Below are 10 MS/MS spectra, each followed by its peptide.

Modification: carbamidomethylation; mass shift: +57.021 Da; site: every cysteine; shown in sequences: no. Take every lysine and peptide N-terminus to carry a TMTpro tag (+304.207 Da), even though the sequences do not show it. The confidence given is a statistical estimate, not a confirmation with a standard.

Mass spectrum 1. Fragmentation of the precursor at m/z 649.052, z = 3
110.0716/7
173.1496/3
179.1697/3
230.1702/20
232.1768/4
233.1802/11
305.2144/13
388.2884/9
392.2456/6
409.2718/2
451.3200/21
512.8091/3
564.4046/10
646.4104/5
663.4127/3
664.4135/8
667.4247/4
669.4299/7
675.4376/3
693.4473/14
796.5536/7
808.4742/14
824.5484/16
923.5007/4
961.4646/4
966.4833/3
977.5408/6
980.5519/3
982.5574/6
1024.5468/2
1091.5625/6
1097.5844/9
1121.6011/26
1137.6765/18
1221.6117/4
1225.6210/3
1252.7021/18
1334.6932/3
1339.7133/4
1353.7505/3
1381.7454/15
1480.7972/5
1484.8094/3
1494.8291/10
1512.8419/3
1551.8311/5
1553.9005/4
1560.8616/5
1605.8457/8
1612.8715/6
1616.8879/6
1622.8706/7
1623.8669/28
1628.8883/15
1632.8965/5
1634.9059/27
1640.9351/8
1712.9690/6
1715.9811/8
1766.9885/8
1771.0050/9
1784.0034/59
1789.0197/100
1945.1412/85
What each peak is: 451.32 = y1 | 564.40 = y2 | 693.45 = y3 | 808.47 = y4 | 923.50 = y5 | 1024.55 = y6 | 1121.60 = y7 | 1553.90 = y8 | 392.25 = b1 | 824.55 = b2 | 1137.68 = b5 | 1252.70 = b6 | 1381.75 = b7 | 1494.83 = b8 | 675.44 = y3-H2O | 796.55 = a2 | 1353.75 = a7 | 1945.14 = p | 305.21 = tag ion
Call: SKPTDDELK - firm, 99%
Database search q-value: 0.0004 | Neutral mass: 1944.134 Da

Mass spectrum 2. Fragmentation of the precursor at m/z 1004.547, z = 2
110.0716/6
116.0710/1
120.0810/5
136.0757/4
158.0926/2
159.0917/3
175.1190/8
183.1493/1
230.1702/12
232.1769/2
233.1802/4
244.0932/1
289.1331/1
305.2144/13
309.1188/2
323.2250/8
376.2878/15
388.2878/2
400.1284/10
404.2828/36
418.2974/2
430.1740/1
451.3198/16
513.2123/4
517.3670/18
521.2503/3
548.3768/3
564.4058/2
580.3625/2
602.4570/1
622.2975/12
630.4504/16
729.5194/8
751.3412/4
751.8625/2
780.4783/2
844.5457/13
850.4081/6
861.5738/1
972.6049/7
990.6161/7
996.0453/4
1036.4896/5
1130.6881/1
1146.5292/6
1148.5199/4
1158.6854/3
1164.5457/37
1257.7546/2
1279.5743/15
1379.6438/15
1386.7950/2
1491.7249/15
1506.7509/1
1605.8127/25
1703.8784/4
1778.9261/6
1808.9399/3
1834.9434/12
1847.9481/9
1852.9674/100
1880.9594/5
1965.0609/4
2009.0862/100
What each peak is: 175.12 = y1 | 521.25 = y5 | 622.30 = y6 | 751.34 = y7 | 850.41 = y8 | 1036.49 = y9 | 1164.55 = y10 | 1279.57 = y11 | 1491.72 = y13 | 404.28 = b1 | 517.37 = b2 | 630.45 = b3 | 729.52 = b4 | 844.55 = b5 | 972.60 = b6 | 1158.69 = b7 | 1257.75 = b8 | 1386.80 = b9 | 158.09 = y1-NH3 | 289.13 = y2-NH3 | 1146.53 = y10-H2O | 376.29 = a1 | 602.46 = a3 | 1130.69 = a7 | 430.17 = DQW internal | 159.09 = imm(W) | 305.21 = tag ion
Call: VLLVDQWVETGGTMR - firm, 99%
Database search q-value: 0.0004 | Neutral mass: 2007.079 Da

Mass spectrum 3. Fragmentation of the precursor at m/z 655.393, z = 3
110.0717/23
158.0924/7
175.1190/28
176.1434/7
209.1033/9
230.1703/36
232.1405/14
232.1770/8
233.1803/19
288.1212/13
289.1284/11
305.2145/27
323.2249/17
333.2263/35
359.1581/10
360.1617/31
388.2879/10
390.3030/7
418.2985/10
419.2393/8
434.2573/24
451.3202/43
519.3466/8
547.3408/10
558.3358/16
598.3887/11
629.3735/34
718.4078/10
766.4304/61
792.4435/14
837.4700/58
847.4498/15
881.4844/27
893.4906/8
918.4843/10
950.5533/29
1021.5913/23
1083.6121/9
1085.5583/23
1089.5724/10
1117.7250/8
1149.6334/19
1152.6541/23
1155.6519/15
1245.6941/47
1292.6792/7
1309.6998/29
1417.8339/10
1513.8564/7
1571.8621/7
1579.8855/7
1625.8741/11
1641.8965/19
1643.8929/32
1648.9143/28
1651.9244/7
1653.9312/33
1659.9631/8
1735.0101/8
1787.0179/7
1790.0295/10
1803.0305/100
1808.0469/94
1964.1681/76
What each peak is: 451.32 = y1 | 1117.73 = y4 | 1417.83 = y7 | 434.26 = b1 | 547.34 = b2 | 718.41 = b4 | 847.45 = b5 | 918.48 = b6 | 1513.86 = b8 | 519.35 = a2 | 1964.17 = p | 305.21 = tag ion
Call: ELGNEAYKK - good, 90%
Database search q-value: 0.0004 | Neutral mass: 1963.157 Da

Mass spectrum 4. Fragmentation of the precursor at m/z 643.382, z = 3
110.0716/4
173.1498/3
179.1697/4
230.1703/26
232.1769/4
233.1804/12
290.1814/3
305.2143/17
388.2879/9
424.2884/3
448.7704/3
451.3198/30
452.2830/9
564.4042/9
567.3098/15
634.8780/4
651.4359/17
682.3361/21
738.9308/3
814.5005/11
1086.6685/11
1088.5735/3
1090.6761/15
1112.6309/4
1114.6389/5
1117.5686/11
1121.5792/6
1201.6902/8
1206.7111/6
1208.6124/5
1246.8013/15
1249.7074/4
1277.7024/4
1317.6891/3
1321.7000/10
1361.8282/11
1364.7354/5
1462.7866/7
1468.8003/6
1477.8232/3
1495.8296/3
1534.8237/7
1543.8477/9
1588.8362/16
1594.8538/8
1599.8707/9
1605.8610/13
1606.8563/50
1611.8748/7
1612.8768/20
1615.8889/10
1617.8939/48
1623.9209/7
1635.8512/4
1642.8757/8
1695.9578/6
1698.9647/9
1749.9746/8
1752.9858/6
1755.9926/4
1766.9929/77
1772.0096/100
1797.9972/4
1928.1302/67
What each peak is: 451.32 = y1 | 564.40 = y2 | 651.44 = y3 | 814.50 = y4 | 1246.80 = y5 | 1361.83 = y6 | 738.93 = y7^2 | 452.28 = b1 | 567.31 = b2 | 682.34 = b3 | 1114.64 = b4 | 1277.70 = b5 | 1364.74 = b6 | 1477.82 = b7 | 424.29 = a1 | 1249.71 = a5 | 1928.13 = p | 305.21 = tag ion
Call: FDDKYSLK - firm, 99%
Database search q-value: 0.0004 | Neutral mass: 1927.124 Da

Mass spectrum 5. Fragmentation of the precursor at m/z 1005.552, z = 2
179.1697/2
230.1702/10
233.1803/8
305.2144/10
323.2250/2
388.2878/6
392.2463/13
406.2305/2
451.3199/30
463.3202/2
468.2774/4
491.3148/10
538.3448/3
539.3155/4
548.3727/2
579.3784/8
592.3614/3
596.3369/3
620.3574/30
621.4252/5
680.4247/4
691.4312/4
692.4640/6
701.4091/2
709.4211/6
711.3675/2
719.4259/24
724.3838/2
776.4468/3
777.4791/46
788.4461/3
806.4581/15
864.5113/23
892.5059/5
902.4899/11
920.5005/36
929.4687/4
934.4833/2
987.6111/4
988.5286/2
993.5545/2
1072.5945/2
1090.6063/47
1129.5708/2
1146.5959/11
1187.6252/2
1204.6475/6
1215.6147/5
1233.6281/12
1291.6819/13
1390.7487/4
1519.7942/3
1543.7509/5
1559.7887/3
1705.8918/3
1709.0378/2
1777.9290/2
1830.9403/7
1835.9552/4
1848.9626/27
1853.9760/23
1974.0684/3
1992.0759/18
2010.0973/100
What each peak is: 451.32 = y1 | 579.38 = y2 | 680.42 = y3 | 777.48 = y4 | 864.51 = y5 | 993.55 = y6 | 1090.61 = y7 | 1204.65 = y8 | 1291.68 = y9 | 1390.75 = y10 | 1519.79 = y11 | 392.25 = b1 | 491.31 = b2 | 620.36 = b3 | 719.43 = b4 | 806.46 = b5 | 920.50 = b6 | 1146.60 = b8 | 1233.63 = b9 | 1559.79 = b12 | 1072.59 = y7-H2O | 1187.63 = y8-NH3 | 701.41 = b4-H2O | 788.45 = b5-H2O | 902.49 = b6-H2O | 1129.57 = b8-NH3 | 1215.61 = b9-H2O | 463.32 = a2 | 592.36 = a3 | 691.43 = a4 | 892.51 = a6 | 2010.10 = p | 305.21 = tag ion
Call: SVEVSNPESPTQK - firm, 99%
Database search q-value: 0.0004 | Neutral mass: 2009.089 Da

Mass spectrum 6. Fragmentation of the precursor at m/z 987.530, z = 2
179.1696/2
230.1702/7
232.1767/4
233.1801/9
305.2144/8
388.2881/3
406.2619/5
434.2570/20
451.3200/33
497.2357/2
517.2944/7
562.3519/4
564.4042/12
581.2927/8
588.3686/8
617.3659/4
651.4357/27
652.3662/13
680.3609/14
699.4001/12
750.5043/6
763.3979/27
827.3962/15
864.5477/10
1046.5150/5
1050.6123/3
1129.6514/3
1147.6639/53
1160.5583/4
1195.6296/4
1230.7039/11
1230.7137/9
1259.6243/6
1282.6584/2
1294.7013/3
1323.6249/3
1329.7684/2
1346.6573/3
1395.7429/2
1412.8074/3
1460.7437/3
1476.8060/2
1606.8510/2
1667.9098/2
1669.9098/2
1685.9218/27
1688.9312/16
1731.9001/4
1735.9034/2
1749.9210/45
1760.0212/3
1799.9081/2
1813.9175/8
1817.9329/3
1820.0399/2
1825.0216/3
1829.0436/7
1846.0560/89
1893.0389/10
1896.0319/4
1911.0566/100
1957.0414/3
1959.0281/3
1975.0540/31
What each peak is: 451.32 = y1 | 564.40 = y2 | 651.44 = y3 | 750.50 = y4 | 864.55 = y5 | 1050.61 = y7 | 1147.66 = y8 | 1294.70 = y9 | 434.26 = b1 | 581.29 = b2 | 680.36 = b3 | 827.40 = b4 | 1323.62 = b9 | 517.29 = y7-NH3^2 | 1129.65 = y8-H2O | 1230.70 = y9-CH4SO | 1329.77 = y10-CH4SO | 1476.81 = y11-CH4SO | 763.40 = b4-CH4SO | 1046.52 = b7-CH4SO | 1160.56 = b8-CH4SO | 1259.62 = b9-CH4SO | 1346.66 = b10-CH4SO | 406.26 = a1 | 652.37 = a3 | 497.24 = PGENV internal | 305.21 = tag ion
Call: EM[Oxidation]VM[Oxidation]PGENVSLK - firm, 99%
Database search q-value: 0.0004 | Neutral mass: 1973.045 Da

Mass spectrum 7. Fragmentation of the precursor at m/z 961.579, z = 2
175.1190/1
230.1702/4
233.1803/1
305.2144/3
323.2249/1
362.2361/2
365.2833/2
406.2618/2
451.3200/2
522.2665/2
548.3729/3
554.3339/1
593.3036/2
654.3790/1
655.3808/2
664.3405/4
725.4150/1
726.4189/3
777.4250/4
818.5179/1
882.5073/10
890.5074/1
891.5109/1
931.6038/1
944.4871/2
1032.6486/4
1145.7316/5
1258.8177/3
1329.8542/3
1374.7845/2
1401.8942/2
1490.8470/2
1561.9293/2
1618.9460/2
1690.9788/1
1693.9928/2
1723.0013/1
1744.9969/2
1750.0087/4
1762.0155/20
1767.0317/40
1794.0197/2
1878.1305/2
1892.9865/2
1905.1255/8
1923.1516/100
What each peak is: 451.32 = y1 | 548.37 = y2 | 818.52 = y4 | 931.60 = y5 | 1032.65 = y6 | 1145.73 = y7 | 1258.82 = y8 | 1329.85 = y9 | 362.24 = b1 | 522.27 = b2 | 593.30 = b3 | 664.34 = b4 | 777.43 = b5 | 890.51 = b6 | 1374.78 = b10 | 305.21 = tag ion
Call: GCAAIITLNRPK - firm, 99%
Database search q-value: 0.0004 | Neutral mass: 1921.143 Da

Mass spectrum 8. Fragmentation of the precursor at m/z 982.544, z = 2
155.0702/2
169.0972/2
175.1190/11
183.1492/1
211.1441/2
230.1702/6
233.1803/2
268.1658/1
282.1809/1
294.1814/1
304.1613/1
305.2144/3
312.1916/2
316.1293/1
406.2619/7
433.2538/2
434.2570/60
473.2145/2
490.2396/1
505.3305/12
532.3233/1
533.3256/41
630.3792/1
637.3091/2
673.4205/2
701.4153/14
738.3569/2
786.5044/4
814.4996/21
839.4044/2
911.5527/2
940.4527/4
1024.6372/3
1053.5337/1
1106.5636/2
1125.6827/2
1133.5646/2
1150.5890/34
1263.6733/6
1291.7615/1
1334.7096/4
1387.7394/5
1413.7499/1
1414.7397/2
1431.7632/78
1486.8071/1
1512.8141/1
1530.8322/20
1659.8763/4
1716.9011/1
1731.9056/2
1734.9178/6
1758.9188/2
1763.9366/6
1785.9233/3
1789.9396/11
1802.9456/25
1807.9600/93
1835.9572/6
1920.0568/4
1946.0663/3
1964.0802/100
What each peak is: 175.12 = y1 | 304.16 = y2 | 490.24 = y3 | 637.31 = y4 | 738.36 = y5 | 839.40 = y6 | 940.45 = y7 | 1053.53 = y8 | 1150.59 = y9 | 1263.67 = y10 | 1334.71 = y11 | 1431.76 = y12 | 1530.83 = y13 | 434.26 = b1 | 533.33 = b2 | 630.38 = b3 | 701.42 = b4 | 814.50 = b5 | 911.55 = b6 | 1024.64 = b7 | 1125.68 = b8 | 473.21 = y3-NH3 | 1133.56 = y9-NH3 | 1413.75 = y12-H2O | 1414.74 = y12-NH3 | 1512.81 = y13-H2O | 406.26 = a1 | 505.33 = a2 | 673.42 = a4 | 786.50 = a5 | 1964.08 = p | 169.10 = PA internal | 183.15 = LP-CO internal | 211.14 = LP internal | 268.17 = VPA internal | 282.18 = PAL internal | 294.18 = PIT-H2O internal | 312.19 = PIT internal | 316.13 = WE internal | 305.21 = tag ion
Call: EVPALPITTTFWER - firm, 99%
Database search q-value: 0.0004 | Neutral mass: 1963.073 Da

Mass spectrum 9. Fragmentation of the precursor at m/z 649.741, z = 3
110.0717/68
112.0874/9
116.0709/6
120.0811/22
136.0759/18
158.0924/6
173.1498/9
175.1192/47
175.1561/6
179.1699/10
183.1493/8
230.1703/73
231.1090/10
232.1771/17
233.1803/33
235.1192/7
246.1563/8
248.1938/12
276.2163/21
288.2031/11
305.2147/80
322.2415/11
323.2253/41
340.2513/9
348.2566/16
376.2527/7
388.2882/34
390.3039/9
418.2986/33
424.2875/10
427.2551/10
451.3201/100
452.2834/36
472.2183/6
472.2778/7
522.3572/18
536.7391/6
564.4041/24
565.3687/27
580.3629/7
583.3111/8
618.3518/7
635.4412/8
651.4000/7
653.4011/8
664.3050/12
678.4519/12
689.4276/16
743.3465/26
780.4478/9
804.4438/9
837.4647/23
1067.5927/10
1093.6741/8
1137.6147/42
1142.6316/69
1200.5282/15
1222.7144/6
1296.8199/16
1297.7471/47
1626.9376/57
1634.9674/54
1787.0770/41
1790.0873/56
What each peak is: 451.32 = y1 | 522.36 = y2 | 651.40 = y3 | 780.45 = y4 | 837.46 = y5 | 452.28 = b1 | 565.37 = b2 | 678.45 = b3 | 1296.82 = b6 | 424.29 = a1 | 120.08 = imm(F) | 305.21 = tag ion
Call: FILKGEEAK - firm, 99%
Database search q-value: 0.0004 | Neutral mass: 1946.201 Da

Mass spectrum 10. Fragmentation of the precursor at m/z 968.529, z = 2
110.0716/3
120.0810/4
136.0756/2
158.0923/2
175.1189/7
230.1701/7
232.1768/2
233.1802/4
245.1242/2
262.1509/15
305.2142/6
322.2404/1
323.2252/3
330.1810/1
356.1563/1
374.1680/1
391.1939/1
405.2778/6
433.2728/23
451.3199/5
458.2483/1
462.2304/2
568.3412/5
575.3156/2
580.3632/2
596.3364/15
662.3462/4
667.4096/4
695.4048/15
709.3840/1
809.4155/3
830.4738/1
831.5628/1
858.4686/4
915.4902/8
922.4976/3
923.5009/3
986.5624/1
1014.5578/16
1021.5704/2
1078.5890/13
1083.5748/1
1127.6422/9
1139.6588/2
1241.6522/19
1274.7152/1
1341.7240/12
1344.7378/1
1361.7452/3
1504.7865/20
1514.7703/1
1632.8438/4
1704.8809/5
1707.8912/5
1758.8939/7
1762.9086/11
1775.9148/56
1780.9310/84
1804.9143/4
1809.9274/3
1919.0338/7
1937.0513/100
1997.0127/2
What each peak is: 175.12 = y1 | 262.15 = y2 | 391.19 = y3 | 462.23 = y4 | 575.32 = y5 | 662.35 = y6 | 809.42 = y7 | 922.50 = y8 | 1021.57 = y9 | 1078.59 = y10 | 1241.65 = y11 | 433.27 = b1 | 596.34 = b2 | 695.40 = b3 | 858.47 = b4 | 915.49 = b5 | 1014.56 = b6 | 1127.64 = b7 | 1274.72 = b8 | 1361.75 = b9 | 158.09 = y1-NH3 | 245.12 = y2-NH3 | 374.17 = y3-NH3 | 405.28 = a1 | 568.34 = a2 | 667.41 = a3 | 830.47 = a4 | 986.56 = a6 | 120.08 = imm(F) | 136.08 = imm(Y) | 305.21 = tag ion
Call: QYVYGVLFSLAESR - firm, 99%
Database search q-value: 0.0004 | Neutral mass: 1935.043 Da

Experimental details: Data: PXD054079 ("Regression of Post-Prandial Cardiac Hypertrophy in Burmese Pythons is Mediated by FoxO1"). The specimen is from Python bivittatus. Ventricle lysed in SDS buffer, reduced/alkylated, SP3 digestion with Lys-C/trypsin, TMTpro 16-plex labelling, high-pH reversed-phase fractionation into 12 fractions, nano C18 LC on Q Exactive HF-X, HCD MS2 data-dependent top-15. Protease for the digest: trypsin. Instrument: Q Exactive HF-X. Fragment m/z values are singly charged equivalents where a charge could be assigned, and as recorded otherwise.